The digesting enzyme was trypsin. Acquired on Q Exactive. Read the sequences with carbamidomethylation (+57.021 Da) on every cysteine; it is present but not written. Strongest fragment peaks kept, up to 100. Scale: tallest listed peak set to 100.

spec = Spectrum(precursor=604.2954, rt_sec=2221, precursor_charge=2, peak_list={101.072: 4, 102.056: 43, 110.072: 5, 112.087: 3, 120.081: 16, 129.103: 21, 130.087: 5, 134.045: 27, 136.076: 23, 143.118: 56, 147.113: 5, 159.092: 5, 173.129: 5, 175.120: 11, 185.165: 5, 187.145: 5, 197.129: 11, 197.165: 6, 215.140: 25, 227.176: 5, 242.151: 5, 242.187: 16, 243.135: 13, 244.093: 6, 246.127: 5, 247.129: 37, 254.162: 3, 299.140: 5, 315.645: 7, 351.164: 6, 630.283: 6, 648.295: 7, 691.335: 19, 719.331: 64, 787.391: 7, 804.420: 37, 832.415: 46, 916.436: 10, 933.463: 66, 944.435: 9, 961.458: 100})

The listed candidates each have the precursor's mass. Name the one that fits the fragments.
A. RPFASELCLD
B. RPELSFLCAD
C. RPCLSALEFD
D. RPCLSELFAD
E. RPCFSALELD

Pick E, RPCFSALELD. Matched b and y ions stand at 4 for A, 2 for B, 2 for C, 2 for D and 7 for E.

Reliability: high
Interpreted peaks: 102.056: E immonium, 112.087: R-NH3 immonium, 120.081: F immonium, 134.045: y1, 215.140: int(LE-CO), 243.135: int(LE), 247.129: y2, 254.162: b2, 315.645: b5-H2O²⁺, 351.164: b6-H2O²⁺, 630.283: b5-H2O, 648.295: b5, 691.335: a6, 719.331: b6, 804.420: a7, 832.415: b7, 933.463: a8, 944.435: b8-NH3, 961.458: b8